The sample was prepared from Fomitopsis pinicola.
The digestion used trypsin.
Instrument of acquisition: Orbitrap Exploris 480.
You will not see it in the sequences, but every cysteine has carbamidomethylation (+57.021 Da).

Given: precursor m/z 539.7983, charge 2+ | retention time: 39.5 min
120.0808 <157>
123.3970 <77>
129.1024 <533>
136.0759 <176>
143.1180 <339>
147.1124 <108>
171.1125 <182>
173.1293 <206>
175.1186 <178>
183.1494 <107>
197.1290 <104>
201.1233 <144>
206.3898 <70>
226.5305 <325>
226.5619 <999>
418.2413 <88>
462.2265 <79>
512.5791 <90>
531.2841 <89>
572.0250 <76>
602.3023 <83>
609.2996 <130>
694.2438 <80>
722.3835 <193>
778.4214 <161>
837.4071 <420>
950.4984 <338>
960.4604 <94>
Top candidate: KLDLFESAR
Confidence: confident, 99%
Modifications: none
Formula: C48H79N13O15
Theoretical neutral mass: 1077.5819 Da
Mass error: +0.2 ppm
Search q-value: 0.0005
Measured neutral mass: 1077.582 Da
Fragment assignments: {"imm. F": 120.08, "y1": 175.12, "y4": 462.23, "precursor-NH3++": 531.28, "y5": 609.30, "y6": 722.38, "y7": 837.41, "y8": 950.50}